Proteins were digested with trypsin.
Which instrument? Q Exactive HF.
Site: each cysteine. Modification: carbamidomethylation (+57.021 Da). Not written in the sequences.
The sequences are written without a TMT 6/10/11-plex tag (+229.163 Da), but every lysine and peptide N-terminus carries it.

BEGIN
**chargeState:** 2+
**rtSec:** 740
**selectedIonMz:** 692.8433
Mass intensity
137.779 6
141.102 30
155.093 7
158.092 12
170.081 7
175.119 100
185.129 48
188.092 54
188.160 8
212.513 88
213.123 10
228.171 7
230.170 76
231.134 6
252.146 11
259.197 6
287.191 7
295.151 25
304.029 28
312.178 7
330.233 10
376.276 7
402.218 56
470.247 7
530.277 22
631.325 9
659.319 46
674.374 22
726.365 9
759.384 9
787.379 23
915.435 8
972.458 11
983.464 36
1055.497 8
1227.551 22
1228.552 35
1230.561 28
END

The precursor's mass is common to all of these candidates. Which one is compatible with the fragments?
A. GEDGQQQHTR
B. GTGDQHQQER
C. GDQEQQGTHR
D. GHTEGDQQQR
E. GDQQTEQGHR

Option C, GDQEQQGTHR. How many b and y ions does each candidate match? 3 for A, 2 for B, 12 for C, 2 for D and 7 for E.

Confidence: secure
Fragment ions:
158.092,y1-NH3
175.119,y1
230.170,cleaved tag
259.197,a1
287.191,b1
295.151,y2-NH3
312.178,y2
402.218,b2
470.247,y4
530.277,b3
631.325,a4
659.319,b4
726.365,y6
759.384,a5
787.379,b5
915.435,b6
972.458,b7
983.464,y8
1055.497,b8-H2O